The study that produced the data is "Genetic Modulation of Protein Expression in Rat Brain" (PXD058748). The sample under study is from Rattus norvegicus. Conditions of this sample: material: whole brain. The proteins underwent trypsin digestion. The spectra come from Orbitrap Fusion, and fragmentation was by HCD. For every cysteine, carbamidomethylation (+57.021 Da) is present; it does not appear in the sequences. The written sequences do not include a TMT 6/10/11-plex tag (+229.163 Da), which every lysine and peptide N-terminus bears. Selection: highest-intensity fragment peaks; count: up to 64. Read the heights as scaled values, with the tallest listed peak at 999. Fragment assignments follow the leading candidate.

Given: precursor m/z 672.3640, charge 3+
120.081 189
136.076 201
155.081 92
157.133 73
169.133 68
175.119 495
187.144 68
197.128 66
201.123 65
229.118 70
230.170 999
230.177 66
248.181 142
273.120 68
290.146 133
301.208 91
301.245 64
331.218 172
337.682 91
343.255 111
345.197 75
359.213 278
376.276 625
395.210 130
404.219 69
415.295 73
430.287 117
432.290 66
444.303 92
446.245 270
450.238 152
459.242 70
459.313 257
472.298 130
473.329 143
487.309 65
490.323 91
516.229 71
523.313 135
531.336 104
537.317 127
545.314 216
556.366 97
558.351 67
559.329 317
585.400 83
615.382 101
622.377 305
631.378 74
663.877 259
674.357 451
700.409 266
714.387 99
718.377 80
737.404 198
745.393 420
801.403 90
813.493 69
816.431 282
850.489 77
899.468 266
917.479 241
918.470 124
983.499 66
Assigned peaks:
376.276  y1 +K
523.313  y2 +M(ox)
801.403  y4 +DY
331.218  b1 +T
430.287  b2 +V
545.314  b3 +D
674.357  b4 +E
745.393  b5 +A
816.431  b6 +A
917.479  b7 +T
459.313  y2-CH4SO
622.377  y3-CH4SO
737.404  y4-CH4SO
850.489  y5-CH4SO
899.468  b7-H2O
136.076  Imm-Y
230.170  intact tag
Peptide candidates:
1. TVDEAATLALDYM(ox)K - 99%
PTMs: oxidation on M13; Molecular formula: C83[13C]8H149N17[15N]2O29S; Explained intensity: 47%; Cleavages seen: 10 of 13; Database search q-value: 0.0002; Protein match: Isoaspartyl peptidase/L-asparaginase (Asrgl1, Q8VI04); Location: 266-279; Taxon: Rattus norvegicus; Measured neutral mass: 2014.070 Da